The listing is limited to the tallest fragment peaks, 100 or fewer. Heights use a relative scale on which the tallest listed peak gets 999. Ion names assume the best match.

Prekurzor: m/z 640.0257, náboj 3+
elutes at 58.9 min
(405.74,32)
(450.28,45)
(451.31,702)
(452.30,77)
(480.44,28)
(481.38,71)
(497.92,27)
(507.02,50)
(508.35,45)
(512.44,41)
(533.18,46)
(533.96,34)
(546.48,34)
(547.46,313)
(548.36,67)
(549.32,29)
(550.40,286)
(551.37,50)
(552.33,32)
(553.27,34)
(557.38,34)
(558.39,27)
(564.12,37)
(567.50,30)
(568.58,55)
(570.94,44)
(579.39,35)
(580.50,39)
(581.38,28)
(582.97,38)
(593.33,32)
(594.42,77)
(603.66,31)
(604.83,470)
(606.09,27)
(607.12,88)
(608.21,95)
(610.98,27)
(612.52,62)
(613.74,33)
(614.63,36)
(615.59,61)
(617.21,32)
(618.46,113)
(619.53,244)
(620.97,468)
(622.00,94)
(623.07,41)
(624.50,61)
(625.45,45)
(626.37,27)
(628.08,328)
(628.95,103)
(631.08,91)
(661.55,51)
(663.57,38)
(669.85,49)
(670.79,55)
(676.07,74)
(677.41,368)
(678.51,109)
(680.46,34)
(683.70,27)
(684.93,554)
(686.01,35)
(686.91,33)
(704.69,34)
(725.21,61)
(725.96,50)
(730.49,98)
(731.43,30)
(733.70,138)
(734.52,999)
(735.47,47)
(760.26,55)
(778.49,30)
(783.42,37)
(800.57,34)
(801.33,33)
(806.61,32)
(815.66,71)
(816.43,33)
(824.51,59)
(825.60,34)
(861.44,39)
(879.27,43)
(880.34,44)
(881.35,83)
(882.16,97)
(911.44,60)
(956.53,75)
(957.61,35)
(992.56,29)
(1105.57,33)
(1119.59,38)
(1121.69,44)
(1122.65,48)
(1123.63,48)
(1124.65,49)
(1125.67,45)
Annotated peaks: 451.31 = y1+ +K(+304.21); 550.40 = y2+ +V; 663.57 = y3+ +L; 778.49 = y4+ +D; 783.42 = b4+; 911.44 = b5+ +Q; 628.08 = b8++ +TQD; 684.93 = b9++ +L; 619.53 = b8-H2O++; 551.37 = y2+ iso1
First choice: (+304.21)-M(+15.99)SMLQTQDLVK(+304.21)
Probability correct: 95%
Alternative assignments: (+304.21)-MSM(+15.99)LQTQDLVK(+304.21) - 5%
PTMs: a TMTpro tag on the N-terminus, oxidation on M1 and a TMTpro tag on K11; Molecular formula: C70[13C]14H146N16[15N]4O25S2; Monoisotopic mass: 1917.0561 Da; Mass error: -0.4 ppm; Backbone bonds with an ion: 6 of 10; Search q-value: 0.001; Protein: Delta(3,5)-Delta(2,4)-dienoyl-CoA isomerase, mitochondrial (ECH1, Q13011); Precursor neutral mass: 1917.055 Da; Residues the ladder does not order: M1-L4, T6-Q7

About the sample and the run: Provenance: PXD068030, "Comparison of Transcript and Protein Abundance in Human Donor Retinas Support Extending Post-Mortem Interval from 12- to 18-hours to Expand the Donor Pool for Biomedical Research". The sample was taken from Homo sapiens. Experimental condition: material: retina (macular punch inferior to fovea); mixed in multiplex: post-mortem interval 12 h and 18 h, 7 donors; fraction: high pH fraction 29% acetonitrile. Digestion was done with trypsin. Fragmentation was carried out by CID, with Orbitrap Eclipse as the instrument. Low-resolution MS/MS; allow 0.5 m/z on fragment masses.